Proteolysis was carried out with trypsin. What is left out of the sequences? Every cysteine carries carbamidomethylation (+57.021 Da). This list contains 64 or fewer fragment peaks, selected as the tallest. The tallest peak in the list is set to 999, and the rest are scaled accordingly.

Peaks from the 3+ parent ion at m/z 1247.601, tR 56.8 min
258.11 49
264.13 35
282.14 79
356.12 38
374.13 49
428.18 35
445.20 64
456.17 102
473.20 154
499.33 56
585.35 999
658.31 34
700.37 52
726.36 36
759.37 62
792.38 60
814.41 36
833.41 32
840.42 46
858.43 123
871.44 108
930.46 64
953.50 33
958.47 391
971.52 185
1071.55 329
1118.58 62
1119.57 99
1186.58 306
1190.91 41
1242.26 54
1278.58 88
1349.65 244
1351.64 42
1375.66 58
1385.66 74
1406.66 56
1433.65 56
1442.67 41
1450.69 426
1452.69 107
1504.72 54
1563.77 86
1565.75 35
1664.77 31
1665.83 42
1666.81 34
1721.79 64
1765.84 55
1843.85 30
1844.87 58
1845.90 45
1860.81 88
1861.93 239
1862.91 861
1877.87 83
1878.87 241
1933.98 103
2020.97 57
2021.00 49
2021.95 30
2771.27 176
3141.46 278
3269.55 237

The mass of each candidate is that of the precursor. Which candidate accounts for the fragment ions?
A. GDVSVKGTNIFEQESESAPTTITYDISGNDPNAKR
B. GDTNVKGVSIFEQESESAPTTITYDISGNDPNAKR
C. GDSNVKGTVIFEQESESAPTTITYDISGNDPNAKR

(C)
b and y ions that find a matching peak: 21 for A, 21 for B and 25 for C.

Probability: 99%
Fragment annotation:
258.11  int. EQ
356.12  b4-H2O
374.13  b4
445.20  a5
456.17  b5-NH3
473.20  b5
585.35  y5
658.31  b7
700.37  y6
759.37  b8
814.41  y7
840.42  b9-H2O
858.43  b9
871.44  y8
953.50  b10-H2O
958.47  y9
971.52  b10
1071.55  y10
1118.58  b11
1186.58  y11
1349.65  y12
1375.66  b13
1385.66  y25 2+
1433.65  y13-NH3
1450.69  y13
1504.72  b14
1563.77  y14
1765.84  y16
1845.90  y17-NH3
1862.91  y17
1878.87  b18
1933.98  y18
2021.00  y19